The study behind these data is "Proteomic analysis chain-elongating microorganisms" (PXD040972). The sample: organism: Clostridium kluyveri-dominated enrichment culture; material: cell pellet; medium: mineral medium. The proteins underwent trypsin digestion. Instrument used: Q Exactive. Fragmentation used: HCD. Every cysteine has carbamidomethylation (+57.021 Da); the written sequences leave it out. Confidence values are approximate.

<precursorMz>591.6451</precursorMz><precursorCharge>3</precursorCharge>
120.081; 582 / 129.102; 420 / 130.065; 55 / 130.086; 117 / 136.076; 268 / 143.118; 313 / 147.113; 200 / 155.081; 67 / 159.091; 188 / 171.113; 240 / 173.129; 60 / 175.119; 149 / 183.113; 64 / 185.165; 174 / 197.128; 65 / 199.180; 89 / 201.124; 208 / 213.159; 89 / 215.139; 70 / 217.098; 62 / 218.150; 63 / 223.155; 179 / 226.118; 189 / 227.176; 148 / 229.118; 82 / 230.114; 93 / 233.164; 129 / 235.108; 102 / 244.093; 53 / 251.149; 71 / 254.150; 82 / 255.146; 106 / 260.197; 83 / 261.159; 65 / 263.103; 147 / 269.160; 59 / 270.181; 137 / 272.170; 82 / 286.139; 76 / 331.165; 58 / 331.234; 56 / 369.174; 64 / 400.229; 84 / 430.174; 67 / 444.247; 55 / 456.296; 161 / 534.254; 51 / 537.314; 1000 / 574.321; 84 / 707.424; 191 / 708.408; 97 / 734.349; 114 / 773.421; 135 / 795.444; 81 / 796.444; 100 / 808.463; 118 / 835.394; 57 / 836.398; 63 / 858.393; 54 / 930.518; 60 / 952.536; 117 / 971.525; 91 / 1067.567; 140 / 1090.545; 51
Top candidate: VAVIGSGPSGLTCAGDLAK 90%
PTMs: only the fixed ones
Elemental formula: C75H129N21O26S
Mass error: -0.2 ppm
Explained intensity: 23%
Cleavages seen: 8 of 18
Assigned peaks:
120.081; 582 ? / 129.102; 420 y1-H2O / 130.065; 55 ? / 130.086; 117 y1-NH3 / 136.076; 268 ? / 143.118; 313 a2 / 147.113; 200 y1 / 155.081; 67 ? / 159.091; 188 ? / 171.113; 240 b2 / 173.129; 60 ? / 175.119; 149 ? / 183.113; 64 ? / 185.165; 174 ? / 197.128; 65 ? / 199.180; 89 ? / 201.124; 208 y2-NH3 / 213.159; 89 ? / 215.139; 70 ? / 217.098; 62 ? / 218.150; 63 y2 / 223.155; 179 ? / 226.118; 189 ? / 227.176; 148 ? / 229.118; 82 ? / 230.114; 93 ? / 233.164; 129 ? / 235.108; 102 ? / 244.093; 53 ? / 251.149; 71 ? / 254.150; 82 ? / 255.146; 106 ? / 260.197; 83 ? / 261.159; 65 ? / 263.103; 147 ? / 269.160; 59 ? / 270.181; 137 b3 / 272.170; 82 ? / 286.139; 76 ? / 331.165; 58 ? / 331.234; 56 y3 / 369.174; 64 ? / 400.229; 84 ? / 430.174; 67 ? / 444.247; 55 ? / 456.296; 161 ? / 534.254; 51 ? / 537.314; 1000 ? / 574.321; 84 y6 / 707.424; 191 ? / 708.408; 97 ? / 734.349; 114 y7 / 773.421; 135 ? / 795.444; 81 ? / 796.444; 100 ? / 808.463; 118 ? / 835.394; 57 y8 / 836.398; 63 ? / 858.393; 54 ? / 930.518; 60 ? / 952.536; 117 ? / 971.525; 91 ? / 1067.567; 140 ? / 1090.545; 51 ?